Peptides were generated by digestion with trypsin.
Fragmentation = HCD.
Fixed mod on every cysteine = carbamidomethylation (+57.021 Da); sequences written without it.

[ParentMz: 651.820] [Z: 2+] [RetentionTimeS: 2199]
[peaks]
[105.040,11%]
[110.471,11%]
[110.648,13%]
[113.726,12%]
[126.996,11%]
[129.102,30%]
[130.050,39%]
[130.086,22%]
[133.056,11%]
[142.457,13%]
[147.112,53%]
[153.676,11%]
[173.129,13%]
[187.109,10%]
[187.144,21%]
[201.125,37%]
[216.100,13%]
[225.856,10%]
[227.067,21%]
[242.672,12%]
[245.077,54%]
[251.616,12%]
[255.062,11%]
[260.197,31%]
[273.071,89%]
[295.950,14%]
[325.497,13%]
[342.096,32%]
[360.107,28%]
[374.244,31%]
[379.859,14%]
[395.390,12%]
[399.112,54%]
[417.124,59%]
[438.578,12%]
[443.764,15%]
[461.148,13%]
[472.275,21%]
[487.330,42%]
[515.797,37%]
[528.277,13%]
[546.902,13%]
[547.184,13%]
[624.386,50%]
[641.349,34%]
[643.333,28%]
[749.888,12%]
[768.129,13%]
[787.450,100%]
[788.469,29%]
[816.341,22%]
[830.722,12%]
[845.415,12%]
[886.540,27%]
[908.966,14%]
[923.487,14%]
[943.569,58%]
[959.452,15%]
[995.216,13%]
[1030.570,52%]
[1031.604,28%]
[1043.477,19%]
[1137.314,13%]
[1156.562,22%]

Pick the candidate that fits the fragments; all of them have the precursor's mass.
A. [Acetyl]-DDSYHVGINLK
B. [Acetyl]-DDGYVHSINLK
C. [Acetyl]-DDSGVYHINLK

Option: C; peptide: [Acetyl]-DDSGVYHINLK. b and y ions that find a matching peak: 9 for A, 7 for B and 13 for C.

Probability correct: 99%
Peak labels: {"y1": 147.112, "y2": 260.197, "y3": 374.244, "y4": 487.330, "y5": 624.386, "y6": 787.450, "y7 2+": 443.764, "y8 2+": 472.275, "y9": 1030.570, "y9 2+": 515.797, "b2": 273.071, "b3": 360.107, "b4": 417.124, "y1-H2O": 129.102, "y1-NH3": 130.086, "b2-H2O": 255.062, "b3-H2O": 342.096, "b4-H2O": 399.112, "a1": 130.050, "a2": 245.077}